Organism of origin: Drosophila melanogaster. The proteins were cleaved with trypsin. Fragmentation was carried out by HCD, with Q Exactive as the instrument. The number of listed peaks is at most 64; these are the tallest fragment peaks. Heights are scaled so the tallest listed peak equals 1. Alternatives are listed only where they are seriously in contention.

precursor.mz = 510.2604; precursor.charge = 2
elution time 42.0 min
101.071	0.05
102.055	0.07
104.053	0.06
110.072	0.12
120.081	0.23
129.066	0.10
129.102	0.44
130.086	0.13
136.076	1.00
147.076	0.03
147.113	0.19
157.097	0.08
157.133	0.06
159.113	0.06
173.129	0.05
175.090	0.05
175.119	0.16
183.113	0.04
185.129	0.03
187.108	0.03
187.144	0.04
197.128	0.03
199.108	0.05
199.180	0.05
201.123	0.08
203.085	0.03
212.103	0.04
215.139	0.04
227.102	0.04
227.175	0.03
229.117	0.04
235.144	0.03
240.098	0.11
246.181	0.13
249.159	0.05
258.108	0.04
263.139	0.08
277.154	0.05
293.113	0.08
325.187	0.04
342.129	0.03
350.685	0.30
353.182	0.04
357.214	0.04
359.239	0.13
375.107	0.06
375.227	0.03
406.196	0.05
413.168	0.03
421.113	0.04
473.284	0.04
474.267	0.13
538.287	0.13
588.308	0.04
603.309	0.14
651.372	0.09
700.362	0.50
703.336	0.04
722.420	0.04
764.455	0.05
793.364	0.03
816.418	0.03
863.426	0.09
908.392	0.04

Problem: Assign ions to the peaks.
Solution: y1 +R (175.119), y3 +AL (359.239), y4 +D (474.267), y5 +E (603.309), y6 +P (700.362), y6 2+ (350.685), y7 +Y (863.426), b2 +GV (157.097), a2 (129.102), internal AL-CO (157.133), internal AL (185.129), internal PE-CO (199.108), internal PE (227.102), internal VY-CO (235.144), internal VY (263.139), internal PED (342.129), internal PEDA (413.168), immonium E (102.055), immonium Y (136.076)

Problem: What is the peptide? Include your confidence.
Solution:
#1 GVYPEDALR 99%